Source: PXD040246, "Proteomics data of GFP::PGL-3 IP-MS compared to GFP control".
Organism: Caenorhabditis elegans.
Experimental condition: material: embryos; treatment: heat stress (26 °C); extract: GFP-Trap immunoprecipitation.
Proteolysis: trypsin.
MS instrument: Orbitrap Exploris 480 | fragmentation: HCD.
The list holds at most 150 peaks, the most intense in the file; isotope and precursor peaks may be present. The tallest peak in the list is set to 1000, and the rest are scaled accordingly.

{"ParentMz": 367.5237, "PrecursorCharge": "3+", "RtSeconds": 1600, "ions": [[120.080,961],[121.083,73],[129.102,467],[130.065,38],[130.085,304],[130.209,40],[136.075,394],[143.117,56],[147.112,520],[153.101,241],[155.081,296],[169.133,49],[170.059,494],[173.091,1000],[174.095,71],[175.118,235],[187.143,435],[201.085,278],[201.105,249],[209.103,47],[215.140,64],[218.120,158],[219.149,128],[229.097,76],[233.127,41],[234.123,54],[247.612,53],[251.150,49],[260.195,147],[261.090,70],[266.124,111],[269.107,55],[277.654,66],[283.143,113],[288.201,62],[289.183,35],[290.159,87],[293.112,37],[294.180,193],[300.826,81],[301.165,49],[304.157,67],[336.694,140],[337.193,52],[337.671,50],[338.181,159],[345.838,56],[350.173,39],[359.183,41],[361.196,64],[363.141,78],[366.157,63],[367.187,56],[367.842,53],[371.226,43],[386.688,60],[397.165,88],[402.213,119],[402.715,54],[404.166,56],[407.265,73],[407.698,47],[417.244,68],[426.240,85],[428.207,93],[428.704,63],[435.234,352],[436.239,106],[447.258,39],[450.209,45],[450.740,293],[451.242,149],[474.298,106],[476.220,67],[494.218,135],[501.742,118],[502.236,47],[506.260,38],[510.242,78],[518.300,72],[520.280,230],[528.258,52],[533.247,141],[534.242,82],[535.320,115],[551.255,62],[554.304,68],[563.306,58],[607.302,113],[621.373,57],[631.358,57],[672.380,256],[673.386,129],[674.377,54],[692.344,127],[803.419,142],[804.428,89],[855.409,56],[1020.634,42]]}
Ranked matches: {"AEPMHQLFK": 0.99}
PTMs: none
Chemical formula: C50H77N13O13S
Cleavages seen: 7 of 8
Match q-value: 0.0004
Source protein: PIP-1 (spn-4, G5EF02)
Taxon: Caenorhabditis elegans
Measured neutral mass: 1099.549 Da
Residues whose order the peaks leave open: A1-E2
Labelled peaks: {"147.112": "y1", "294.180": "y2", "407.265": "y3", "535.320": "y4", "672.380": "y5", "336.694": "y5²⁺", "803.419": "y6", "402.213": "y6²⁺", "450.740": "y7²⁺", "201.085": "b2", "129.102": "y1-H2O", "130.085": "y1-NH3", "518.300": "y4-NH3", "506.260": "y8-H2O²⁺", "173.091": "a2", "366.157": "internal-PMH", "397.165": "internal-MHQ", "494.218": "internal-PMHQ", "607.302": "internal-PMHQL", "120.080": "imm(F)", "121.083": "imm(F) M+1", "174.095": "a2 M+1", "337.193": "y5²⁺ M+1", "402.715": "y6²⁺ M+1", "451.242": "y7²⁺ M+1", "673.386": "y5 M+1", "804.428": "y6 M+1"}